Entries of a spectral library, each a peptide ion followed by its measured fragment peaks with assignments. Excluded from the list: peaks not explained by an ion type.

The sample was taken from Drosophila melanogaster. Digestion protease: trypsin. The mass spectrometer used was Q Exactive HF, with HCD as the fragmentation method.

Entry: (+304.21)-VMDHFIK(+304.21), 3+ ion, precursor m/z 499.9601
104.052;33 [immonium M]
110.071;1000 [immonium H]
305.207;68 [cleaved tag]
404.274;138 [b_1]
451.312;175 [y_1]
535.313;40 [b_2]
564.395;89 [y_2]
650.339;225 [b_3]
711.458;35 [y_3]
787.395;16 [b_4]
Match confidence: 0.99

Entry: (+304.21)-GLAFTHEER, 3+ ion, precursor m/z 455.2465
110.071;1000 [immonium H]
112.087;106 [immonium R-17]
158.092;48 [y_1-17]
175.118;340 [y_1]
221.102;42 [internal TH-18]
239.113;150 [internal TH]
267.108;54 [internal HE]
304.160;213 [y_2]
305.208;31 [cleaved tag]
362.230;702 [b_1]
433.203;195 [y_3]
447.320;207 [a_2]
475.314;445 [b_2]
518.357;46 [a_3]
546.351;239 [b_3]
553.233;38 [y_4-17]
570.260;159 [y_4]
671.308;210 [y_5]
818.372;38 [y_6]
Match confidence: 0.99